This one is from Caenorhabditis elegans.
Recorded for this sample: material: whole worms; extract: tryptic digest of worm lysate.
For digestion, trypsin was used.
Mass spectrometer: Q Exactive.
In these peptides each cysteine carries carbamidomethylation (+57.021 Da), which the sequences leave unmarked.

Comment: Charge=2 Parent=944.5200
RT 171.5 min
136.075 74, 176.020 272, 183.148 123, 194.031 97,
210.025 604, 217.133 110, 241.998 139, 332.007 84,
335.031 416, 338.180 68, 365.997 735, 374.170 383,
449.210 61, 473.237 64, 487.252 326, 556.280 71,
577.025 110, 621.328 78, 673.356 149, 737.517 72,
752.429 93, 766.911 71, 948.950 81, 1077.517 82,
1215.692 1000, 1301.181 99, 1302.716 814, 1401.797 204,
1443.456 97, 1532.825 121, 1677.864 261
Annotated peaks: a2 (183.148), int(PFE) (374.170), int(PFEV) (473.237), b4 (487.252), b6 (673.356), y11 (1215.692), y12 (1302.716), y13 (1401.797)
Ranked matches:
  LPFEVSPSSTLESLIIR, 0.60
  something else, 0.40
Measured neutral mass: 1887.025 Da